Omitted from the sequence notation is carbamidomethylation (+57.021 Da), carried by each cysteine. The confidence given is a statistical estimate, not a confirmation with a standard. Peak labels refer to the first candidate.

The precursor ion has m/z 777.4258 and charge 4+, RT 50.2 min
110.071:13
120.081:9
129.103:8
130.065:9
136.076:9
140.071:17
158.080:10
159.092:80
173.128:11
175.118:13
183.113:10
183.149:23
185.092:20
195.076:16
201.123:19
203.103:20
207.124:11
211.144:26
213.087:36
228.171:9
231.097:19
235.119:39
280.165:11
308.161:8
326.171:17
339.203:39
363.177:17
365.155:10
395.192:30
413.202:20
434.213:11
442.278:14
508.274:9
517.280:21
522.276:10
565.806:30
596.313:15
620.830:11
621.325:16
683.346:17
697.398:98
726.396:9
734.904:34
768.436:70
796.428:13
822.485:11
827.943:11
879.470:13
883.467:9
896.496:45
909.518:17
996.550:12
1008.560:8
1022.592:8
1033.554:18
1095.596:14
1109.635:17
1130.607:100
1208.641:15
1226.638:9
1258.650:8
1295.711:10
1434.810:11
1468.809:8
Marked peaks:
mz,ion
175.118,y1 +R
442.278,y4 +PLG
697.398,y7 +PAS
768.436,y8 +A
896.496,y9 +Q
1033.554,y10 +H
517.280,y10++
1130.607,y11 +P
565.806,y11++
1468.809,y14 +PLQ
734.904,y14++
827.943,y15++ +W
231.097,b2 +ET
1226.638,b11
879.470,y9-NH3
508.274,y10-H2O++
620.830,y12-H2O++
621.325,y12-NH3++
726.396,y14-NH3++
213.087,b2-H2O
326.171,b3-H2O
413.202,b4-H2O
203.103,a2
173.128,int(LS-CO)
183.113,int(LS-H2O)
183.149,int(PL-CO)
185.092,int(SP)
201.123,int(LS)
207.124,int(PH-CO)
211.144,int(PL)
235.119,int(PH)
339.203,int(PLQ)
363.177,int(QPH)
434.213,int(PHQA)
596.313,int(PVRQD)
110.071,imm H
159.092,imm W
Rank 1: ETLSLSPVRQDLLWPLQPHQAPASPLGR (90%)
Mass error: +0.6 ppm
Bond coverage: 11 of 27

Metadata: Sample details: run type: standard. Dissociation method: HCD. The peptides are synthetic standards.